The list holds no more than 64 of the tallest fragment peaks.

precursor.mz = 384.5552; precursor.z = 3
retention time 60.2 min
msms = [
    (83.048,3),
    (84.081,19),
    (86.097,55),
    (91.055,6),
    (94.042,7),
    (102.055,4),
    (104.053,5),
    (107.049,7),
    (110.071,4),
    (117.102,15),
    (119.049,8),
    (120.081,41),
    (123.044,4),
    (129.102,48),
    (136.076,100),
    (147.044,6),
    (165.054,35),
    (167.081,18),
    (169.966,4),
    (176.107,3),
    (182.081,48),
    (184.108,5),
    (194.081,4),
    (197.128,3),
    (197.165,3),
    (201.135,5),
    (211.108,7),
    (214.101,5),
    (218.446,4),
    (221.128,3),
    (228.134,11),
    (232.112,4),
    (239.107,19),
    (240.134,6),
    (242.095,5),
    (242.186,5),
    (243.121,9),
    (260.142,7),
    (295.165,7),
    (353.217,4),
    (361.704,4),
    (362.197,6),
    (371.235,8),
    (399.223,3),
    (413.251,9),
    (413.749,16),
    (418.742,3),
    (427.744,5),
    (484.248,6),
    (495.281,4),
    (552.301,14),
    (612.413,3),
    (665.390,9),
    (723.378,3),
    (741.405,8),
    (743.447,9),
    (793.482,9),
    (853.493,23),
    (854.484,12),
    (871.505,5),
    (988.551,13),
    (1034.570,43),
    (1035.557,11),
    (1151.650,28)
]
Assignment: VQMKIKELY
Conf.: very high
Elemental formula: C53H90N12O14S | Calculated mass: 1150.6420 Da | Share of listed intensity explained: 46% | Bonds covered: 6 of 8 | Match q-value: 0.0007 | Neutral mass: 1150.644 Da
Peak labels:
Imm-K-NH3: 84.081
Imm-L/I: 86.097
Imm-E: 102.055
Imm-M: 104.053
Imm-Y: 136.076
y1: 182.081
b2-NH3: 211.108
b2: 228.134
y2: 295.165
y4: 552.301
y5: 665.390
y6: 793.482
y8-H2O: 1034.570
y8-NH3: 1035.557
p: 1151.650

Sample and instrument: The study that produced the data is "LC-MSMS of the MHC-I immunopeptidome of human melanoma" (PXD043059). This one is from Homo sapiens. The peptides were not produced by a protease digestion step. The mass spectrometer used for acquisition was orbitrap.